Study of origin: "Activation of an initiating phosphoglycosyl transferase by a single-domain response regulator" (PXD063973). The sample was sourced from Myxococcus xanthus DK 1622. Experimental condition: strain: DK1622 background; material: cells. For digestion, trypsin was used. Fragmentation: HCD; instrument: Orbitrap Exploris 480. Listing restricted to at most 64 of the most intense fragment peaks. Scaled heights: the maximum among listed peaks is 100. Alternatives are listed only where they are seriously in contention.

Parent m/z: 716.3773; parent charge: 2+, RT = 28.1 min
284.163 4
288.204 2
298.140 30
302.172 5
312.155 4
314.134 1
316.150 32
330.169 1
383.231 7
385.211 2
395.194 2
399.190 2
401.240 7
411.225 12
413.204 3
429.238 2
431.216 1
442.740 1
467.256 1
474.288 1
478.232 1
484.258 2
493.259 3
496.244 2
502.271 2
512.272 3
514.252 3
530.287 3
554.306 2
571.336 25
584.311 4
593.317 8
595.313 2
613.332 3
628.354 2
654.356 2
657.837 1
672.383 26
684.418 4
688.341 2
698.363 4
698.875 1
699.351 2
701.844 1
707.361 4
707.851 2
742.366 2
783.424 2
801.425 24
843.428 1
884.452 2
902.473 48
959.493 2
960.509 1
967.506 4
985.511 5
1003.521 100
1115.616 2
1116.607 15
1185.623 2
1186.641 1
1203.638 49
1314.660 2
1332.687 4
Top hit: VESITTETPWLR - high
Modified residues: none; Formula: C64H102N16O21; Theoretical neutral mass: 1430.7405 Da; Mass error: -0.3 ppm; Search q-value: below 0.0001; From protein: GYF domain-containing protein (MXAN_2752, Q1D8Q4); Position in protein: 610-621
Fragment assignments: 288.204 y2+; 474.288 y3+; 571.336 y4+; 672.383 y5+; 801.425 y6+; 902.473 y7+; 1003.521 y8+; 1116.607 y9+; 1203.638 y10+; 1332.687 y11+; 316.150 b3+; 429.238 b4+; 530.287 b5+; 554.306 y4-NH3+; 783.424 y6-H2O+; 442.740 y7-H2O++; 985.511 y8-H2O+; 493.259 y8-H2O++; 1185.623 y10-H2O+; 593.317 y10-H2O++; 1314.660 y11-H2O+; 657.837 y11-H2O++; 298.140 b3-H2O+; 411.225 b4-H2O+; 512.272 b5-H2O+; 742.366 b7-H2O+; 401.240 a4+; 284.163 int SIT-H2O; 302.172 int SIT; 312.155 int ESI-H2O; 330.169 int ESI; 431.216 int ESIT